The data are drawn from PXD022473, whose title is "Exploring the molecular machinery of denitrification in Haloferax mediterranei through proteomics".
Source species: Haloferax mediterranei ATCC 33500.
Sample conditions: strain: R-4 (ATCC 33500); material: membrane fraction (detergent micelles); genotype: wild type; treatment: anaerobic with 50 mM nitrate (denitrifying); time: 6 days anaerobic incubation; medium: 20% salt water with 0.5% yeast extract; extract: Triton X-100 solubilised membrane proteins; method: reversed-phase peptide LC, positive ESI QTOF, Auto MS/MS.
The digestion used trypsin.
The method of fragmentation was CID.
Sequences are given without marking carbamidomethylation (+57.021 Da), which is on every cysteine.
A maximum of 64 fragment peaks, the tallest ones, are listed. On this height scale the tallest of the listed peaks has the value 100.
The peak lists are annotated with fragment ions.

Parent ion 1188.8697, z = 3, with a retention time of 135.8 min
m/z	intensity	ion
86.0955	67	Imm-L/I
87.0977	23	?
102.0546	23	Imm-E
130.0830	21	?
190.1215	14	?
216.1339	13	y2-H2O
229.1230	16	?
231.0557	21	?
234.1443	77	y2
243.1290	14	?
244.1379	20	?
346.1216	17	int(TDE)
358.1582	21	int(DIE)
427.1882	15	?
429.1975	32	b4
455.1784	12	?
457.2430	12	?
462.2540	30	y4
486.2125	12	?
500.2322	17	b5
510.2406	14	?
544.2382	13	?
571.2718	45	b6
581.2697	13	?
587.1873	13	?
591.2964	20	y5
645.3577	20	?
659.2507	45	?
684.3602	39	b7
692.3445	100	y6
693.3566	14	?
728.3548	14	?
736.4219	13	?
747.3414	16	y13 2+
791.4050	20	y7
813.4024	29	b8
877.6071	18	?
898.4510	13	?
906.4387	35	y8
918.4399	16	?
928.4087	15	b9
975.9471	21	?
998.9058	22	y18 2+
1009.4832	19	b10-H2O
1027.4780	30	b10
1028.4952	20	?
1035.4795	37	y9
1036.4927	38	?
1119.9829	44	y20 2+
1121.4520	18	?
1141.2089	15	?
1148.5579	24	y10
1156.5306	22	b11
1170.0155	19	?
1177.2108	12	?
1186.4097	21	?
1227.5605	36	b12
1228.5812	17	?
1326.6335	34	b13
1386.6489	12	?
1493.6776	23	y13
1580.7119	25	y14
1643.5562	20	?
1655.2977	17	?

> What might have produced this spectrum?
ADIEAAIEDVEAVLEDDDASTDELEDVTEDLSK (99%)

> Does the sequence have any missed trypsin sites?
Missed cleavages: none.

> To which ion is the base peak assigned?
It is y6 at m/z 692.3445: the last 6 residues (TEDLSK), charge 1+.

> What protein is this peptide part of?
Chaperone protein DnaK (dnaK, Q9HHB9), residues 537 to 569.